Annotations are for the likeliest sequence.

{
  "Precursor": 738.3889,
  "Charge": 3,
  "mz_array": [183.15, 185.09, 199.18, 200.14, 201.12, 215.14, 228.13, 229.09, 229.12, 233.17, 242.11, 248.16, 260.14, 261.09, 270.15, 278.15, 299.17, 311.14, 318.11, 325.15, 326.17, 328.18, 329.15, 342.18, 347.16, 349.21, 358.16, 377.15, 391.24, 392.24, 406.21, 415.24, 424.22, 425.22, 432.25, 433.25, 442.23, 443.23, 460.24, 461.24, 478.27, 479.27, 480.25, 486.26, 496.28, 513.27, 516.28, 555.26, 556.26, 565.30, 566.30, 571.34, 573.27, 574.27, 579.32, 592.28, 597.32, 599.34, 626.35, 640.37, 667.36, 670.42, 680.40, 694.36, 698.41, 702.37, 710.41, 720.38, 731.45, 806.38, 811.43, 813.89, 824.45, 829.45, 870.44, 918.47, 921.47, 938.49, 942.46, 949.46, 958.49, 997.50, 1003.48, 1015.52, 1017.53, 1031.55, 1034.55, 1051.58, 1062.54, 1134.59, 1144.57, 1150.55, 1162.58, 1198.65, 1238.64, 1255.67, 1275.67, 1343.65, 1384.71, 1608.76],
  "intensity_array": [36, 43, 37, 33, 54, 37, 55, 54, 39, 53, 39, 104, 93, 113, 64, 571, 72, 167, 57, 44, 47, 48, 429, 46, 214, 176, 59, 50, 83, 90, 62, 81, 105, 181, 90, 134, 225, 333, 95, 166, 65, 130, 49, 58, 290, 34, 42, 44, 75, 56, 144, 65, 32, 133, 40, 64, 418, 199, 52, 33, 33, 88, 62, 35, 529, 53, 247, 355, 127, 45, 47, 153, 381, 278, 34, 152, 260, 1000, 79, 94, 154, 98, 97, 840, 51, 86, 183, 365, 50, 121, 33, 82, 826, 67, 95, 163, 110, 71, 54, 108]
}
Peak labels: 248.16 is y2 | 349.21 is y3 | 496.28 is y4 | 597.32 is y5 | 710.41 is y6 | 824.45 is y7 | 938.49 is y8 | 1051.58 is y9 | 1198.65 is y10 | 1255.67 is y11 | 1384.71 is y12 | 486.26 is b4 | 599.34 is b5 | 698.41 is b6 | 829.45 is b7 | 958.49 is b8 | 1015.52 is b9 | 1162.58 is b10 | 1275.67 is b11 | 478.27 is y4-H2O | 579.32 is y5-H2O | 921.47 is y8-NH3 | 1034.55 is y9-NH3 | 1238.64 is y11-NH3 | 680.40 is b6-H2O | 997.50 is b9-H2O | 1144.57 is b10-H2O | 571.34 is a5 | 670.42 is a6 | 1134.59 is a10 | 200.14 is internal-LN-CO | 201.12 is internal-LD-CO | 215.14 is internal-LT | 228.13 is internal-LN | 229.09 is internal-NN | 229.12 is internal-LD | 261.09 is internal-ME | 318.11 is internal-MEG | 342.18 is internal-LNN | 358.16 is internal-LDE
Suggested sequence: KLDEIVMEGFLNNLTFTTK (very high, 99%)
Modifications: none
Formula: C100H161N23O31S
Monoisotopic mass: 2212.1450 Da
Bond coverage: 14 of 18
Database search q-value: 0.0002
Protein: Coatomer subunit gamma (SEC21, P32074)
Residues: 773-791
Taxon: Saccharomyces cerevisiae

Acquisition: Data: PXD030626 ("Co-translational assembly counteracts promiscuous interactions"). Material from Saccharomyces cerevisiae was analysed. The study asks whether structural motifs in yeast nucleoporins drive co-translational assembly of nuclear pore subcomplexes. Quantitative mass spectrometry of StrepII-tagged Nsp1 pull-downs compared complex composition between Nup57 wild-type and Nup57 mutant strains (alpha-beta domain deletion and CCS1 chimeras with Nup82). Experimental condition: material: affinity pull-down eluate. enzyme=trypsin. Instrument for these spectra: Orbitrap Fusion Lumos. Fragments with a clear isotope pattern were recalculated as singly charged ions.